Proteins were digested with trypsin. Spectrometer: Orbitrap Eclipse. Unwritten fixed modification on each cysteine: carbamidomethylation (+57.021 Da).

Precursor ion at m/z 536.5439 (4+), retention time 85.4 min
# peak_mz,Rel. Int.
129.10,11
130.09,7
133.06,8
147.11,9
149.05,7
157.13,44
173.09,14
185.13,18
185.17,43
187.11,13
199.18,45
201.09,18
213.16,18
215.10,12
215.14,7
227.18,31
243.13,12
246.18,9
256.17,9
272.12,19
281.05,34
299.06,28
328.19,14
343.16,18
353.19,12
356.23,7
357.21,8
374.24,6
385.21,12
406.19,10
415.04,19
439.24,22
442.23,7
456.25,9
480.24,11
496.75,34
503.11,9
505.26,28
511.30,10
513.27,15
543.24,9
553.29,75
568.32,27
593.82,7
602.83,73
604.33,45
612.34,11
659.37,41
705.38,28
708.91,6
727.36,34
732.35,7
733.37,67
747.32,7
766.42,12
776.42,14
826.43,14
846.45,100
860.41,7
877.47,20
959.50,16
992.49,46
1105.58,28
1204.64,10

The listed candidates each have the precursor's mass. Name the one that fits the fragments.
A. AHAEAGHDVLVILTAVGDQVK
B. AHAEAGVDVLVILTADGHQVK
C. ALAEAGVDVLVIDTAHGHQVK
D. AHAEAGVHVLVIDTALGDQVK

Answer: C

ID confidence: 99%
Assignments:
- 147.11: y1
- 246.18: y2
- 374.24: y3
- 511.30: y4
- 568.32: y5
- 705.38: y6
- 353.19: y6++
- 776.42: y7
- 877.47: y8
- 439.24: y8++
- 992.49: y9
- 496.75: y9++
- 1105.58: y10
- 553.29: y10++
- 1204.64: y11
- 602.83: y11++
- 659.37: y12++
- 708.91: y13++
- 766.42: y14++
- 185.13: b2
- 256.17: b3
- 385.21: b4
- 456.25: b5
- 513.27: b6
- 612.34: b7
- 727.36: b8
- 826.43: b9
- 129.10: y1-H2O
- 130.09: y1-NH3
- 357.21: y3-NH3
- 593.82: y11-H2O++
- 157.13: a2
- 173.09: internal TA
- 185.17: internal VL-CO
- 187.11: internal VD-CO
- 201.09: internal AE
- 213.16: internal VL
- 215.10: internal VD
- 272.12: internal AEA
- 328.19: internal DVL
- 343.16: internal AGVD
Probable co-eluting peptide: LLLEVVCAR [z=2] - b2 227.18, y3 406.19, y4 505.26, y5 604.33, y6 733.37, y7 846.45